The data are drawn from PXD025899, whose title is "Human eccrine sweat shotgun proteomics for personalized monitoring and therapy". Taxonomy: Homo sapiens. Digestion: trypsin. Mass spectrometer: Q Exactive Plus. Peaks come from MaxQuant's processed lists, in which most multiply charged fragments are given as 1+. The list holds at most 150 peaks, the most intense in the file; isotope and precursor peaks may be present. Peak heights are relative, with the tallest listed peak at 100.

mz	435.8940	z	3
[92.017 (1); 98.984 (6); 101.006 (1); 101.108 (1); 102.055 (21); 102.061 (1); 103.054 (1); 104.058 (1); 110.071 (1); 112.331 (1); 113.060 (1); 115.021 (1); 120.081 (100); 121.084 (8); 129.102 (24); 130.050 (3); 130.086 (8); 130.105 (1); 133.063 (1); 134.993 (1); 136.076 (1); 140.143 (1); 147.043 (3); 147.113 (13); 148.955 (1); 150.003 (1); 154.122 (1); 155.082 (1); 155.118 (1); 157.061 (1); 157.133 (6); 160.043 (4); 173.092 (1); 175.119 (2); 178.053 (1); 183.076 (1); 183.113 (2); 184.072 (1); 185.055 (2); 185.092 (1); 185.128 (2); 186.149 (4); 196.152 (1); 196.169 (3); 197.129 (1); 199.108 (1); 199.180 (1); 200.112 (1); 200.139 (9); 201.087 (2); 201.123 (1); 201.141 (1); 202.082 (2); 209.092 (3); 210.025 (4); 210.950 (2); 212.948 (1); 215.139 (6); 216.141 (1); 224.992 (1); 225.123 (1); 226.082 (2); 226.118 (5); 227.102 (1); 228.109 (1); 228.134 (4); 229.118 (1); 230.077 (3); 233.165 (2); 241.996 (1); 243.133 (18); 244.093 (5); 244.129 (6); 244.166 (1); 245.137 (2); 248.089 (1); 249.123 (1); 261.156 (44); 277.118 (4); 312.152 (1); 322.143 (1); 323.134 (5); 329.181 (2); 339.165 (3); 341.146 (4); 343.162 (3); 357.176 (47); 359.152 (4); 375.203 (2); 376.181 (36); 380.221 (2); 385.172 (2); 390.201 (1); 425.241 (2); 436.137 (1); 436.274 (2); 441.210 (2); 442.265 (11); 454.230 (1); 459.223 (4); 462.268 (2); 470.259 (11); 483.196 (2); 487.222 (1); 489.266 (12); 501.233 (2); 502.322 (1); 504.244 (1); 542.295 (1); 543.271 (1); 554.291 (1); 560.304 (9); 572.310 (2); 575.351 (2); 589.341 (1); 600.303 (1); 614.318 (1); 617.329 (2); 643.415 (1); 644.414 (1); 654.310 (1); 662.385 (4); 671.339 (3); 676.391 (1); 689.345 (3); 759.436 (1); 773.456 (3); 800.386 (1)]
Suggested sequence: LENLFEALN(+0.98)NK, highly likely
Modifications: deamidation on N9; Theoretical neutral mass: 1304.6612 Da; Precursor error: -0.8 ppm; Intensity explained: 79%; Backbone bonds with an ion: 9 of 10; From protein: Caspase-14 (CASP14, P31944); Species: Homo sapiens; Measured neutral mass: 1304.660 Da; Residues the ladder does not order: L1-E2
Labelled peaks: immonium K (101.108) | immonium E (102.055) | immonium F (120.081) | immonium F 13C (121.084) | y1-H2O (129.102) | y1-NH3 (130.086) | y1-H2O 13C (130.105) | y1 (147.113) | AL-CO internal (157.133) | EA-CO internal (173.092) | EA-H2O internal (183.076) | AL internal (185.128) | NL-CO internal (200.139) | EA internal (201.087) | LN(+0.98)-CO internal (201.123) | NL-CO internal 13C (201.141) | N(+0.98)N-CO internal (202.082) | a2 (215.139) | a2 13C (216.141) | b2-H2O (225.123) | EN-H2O internal (226.082) | NL internal (228.134) | LN(+0.98) internal (229.118) | N(+0.98)N internal (230.077) | b2 (243.133) | EN internal (244.093) | y2-NH3 (244.129) | y4++ (245.137) | FE-CO internal (249.123) | y2 (261.156) | FE internal (277.118) | a3 (329.181) | b3-H2O (339.165) | LN(+0.98)N internal (343.162) | b3 (357.176) | y3-NH3 (359.152) | NLF internal (375.203) | y3 (376.181) | LFE internal (390.201) | a4 (442.265) | b4 (470.259) | y4 (489.266) | ENLF internal (504.244) | y5-NH3 (543.271) | y5 (560.304) | b5-NH3 (600.303) | b5 (617.329) | y6-H2O (671.339) | y6 (689.345) | b7-NH3 (800.386)